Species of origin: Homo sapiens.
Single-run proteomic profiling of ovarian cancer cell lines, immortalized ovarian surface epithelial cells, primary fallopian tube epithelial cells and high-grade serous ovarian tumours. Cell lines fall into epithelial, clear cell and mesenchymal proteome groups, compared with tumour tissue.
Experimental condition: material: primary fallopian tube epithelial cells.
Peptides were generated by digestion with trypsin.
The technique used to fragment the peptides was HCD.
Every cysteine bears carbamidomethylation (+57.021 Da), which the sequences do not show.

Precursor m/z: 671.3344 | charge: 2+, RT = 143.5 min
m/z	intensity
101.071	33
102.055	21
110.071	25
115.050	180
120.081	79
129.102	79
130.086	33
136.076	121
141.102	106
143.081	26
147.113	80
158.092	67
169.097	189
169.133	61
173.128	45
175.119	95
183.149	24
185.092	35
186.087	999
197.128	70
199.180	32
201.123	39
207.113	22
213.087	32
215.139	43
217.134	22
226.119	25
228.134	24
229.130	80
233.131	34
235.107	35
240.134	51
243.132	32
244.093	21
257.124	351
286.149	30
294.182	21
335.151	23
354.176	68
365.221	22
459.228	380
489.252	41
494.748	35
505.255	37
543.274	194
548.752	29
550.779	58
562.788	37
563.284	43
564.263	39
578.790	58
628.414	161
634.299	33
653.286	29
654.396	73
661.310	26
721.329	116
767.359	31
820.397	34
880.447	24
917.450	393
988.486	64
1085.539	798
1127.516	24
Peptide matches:
  [Carbamyl]-AAAPAPVSEAVCR	99%
Modifications: carbamylation on the N-terminus
Formula: C55H92N18O19S
Precursor mass error: +2.7 ppm
Share of listed intensity explained: 74%
Source protein: Calpastatin (CAST, P20810)
Residues: 397-409
Species: Homo sapiens
Observed mass: 1340.654 Da
Residues whose order the peaks leave open: A10-V11
Interpreted peaks: 175.119 -> y1 | 335.151 -> y2 | 505.255 -> y4 | 634.299 -> y5 | 721.329 -> y6 | 820.397 -> y7 | 917.450 -> y8 | 459.228 -> y8²⁺ | 988.486 -> y9 | 494.748 -> y9²⁺ | 1085.539 -> y10 | 543.274 -> y10²⁺ | 578.790 -> y11²⁺ | 115.050 -> b1 | 186.087 -> b2 | 257.124 -> b3 | 354.176 -> b4 | 158.092 -> a2 | 229.130 -> a3 | 141.102 -> int(AP-CO) | 143.081 -> int(AA) | 169.097 -> int(AP) | 169.133 -> int(PV-CO) | 197.128 -> int(PV) | 240.134 -> int(AAP) | 365.221 -> int(PAPV) | 102.055 -> imm. E